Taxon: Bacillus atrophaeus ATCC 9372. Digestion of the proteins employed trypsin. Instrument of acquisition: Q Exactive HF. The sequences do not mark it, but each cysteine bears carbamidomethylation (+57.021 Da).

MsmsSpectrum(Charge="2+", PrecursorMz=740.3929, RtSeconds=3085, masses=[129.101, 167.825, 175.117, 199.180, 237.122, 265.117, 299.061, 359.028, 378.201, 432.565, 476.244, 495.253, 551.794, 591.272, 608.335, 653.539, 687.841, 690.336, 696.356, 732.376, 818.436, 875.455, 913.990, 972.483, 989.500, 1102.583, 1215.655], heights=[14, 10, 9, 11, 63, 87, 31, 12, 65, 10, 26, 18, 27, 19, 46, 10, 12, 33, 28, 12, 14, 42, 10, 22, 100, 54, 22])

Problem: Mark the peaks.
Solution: 175.117: y1 +R, 476.244: y4 +EAT, 591.272: y5 +D, 690.336: y6 +V, 818.436: y7 +K, 875.455: y8 +G, 989.500: y9 +N, 495.253: y9++, 1102.583: y10 +I, 551.794: y10++, 1215.655: y11 +L, 608.335: y11++, 265.117: b2 +TY, 378.201: b3 +L, 972.483: y9-NH3, 237.122: a2

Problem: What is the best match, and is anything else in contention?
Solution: TYLINGKVDEATR
Confidence: 99%

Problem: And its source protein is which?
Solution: Ribonuclease R (rnr, A0ABM5M0Y5), residues 574 to 586.

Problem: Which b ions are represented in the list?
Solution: b2 and b3.

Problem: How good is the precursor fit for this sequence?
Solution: Using the theoretical m/z of 740.3937, one obtains an error of -1.1 ppm.

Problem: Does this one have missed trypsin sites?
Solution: 1 (after K7).